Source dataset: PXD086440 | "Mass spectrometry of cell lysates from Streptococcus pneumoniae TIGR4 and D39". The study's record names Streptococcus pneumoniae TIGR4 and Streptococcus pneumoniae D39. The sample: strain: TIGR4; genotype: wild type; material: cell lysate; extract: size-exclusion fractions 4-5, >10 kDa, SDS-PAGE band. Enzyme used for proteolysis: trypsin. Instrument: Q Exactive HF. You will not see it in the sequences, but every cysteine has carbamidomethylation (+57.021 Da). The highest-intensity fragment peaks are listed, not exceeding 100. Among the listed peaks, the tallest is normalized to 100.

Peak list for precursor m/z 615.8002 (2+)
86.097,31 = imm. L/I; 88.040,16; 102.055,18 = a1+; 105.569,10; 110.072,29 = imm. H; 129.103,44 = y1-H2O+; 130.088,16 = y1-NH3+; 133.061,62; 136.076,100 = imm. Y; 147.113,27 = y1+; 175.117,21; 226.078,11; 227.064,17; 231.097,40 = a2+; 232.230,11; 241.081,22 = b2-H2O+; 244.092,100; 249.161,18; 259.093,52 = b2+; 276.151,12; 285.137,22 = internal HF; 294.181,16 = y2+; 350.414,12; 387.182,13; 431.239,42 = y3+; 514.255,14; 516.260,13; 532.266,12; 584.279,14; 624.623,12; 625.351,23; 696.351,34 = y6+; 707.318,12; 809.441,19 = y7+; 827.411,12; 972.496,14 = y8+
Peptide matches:
- EEYLAGHHFK [0.99]
Modifications: none
Elemental formula: C57H79N15O16
Monoisotopic mass: 1229.5829 Da
Precursor error: +2.4 ppm
Intensity explained: 56%
Bonds covered: 6 of 9
Taxon: Streptococcus pneumoniae
Neutral mass: 1229.586 Da